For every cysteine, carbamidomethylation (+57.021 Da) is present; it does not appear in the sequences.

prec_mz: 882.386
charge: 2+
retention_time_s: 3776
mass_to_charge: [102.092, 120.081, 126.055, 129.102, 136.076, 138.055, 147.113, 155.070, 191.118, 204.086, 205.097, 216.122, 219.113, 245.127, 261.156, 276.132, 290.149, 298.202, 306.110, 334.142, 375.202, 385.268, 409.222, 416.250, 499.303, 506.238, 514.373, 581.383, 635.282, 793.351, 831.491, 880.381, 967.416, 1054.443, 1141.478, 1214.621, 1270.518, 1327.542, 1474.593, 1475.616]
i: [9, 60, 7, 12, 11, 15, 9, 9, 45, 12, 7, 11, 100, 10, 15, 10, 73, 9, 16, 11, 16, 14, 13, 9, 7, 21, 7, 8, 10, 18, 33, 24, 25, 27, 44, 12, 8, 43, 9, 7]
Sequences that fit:
1. FAAFGESSSSGTEMNNK | fairly high, 90%
Chemical formula: C73H110N20O29S | Calculated monoisotopic mass: 1762.7468 Da | Protein match: Tubulin polymerization-promoting protein family member 2 (TPPP2, P59282) | Location: 12-28 | Taxon: Homo sapiens | Neutral mass: 1762.757 Da
Peak annotations:
mz,ion
147.11,y1
261.16,y2
375.20,y3
506.24,y4
635.28,y5
793.35,y7
880.38,y8
967.42,y9
1054.44,y10
1141.48,y11
1270.52,y12
1327.54,y13
219.11,b2
290.15,b3
129.10,y1-H2O
191.12,a2
205.10,internal FG
276.13,internal AFG
334.14,internal FGE
120.08,imm F

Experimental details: Sample origin: Homo sapiens. The enzyme used for digestion was trypsin. The fragmentation method was HCD.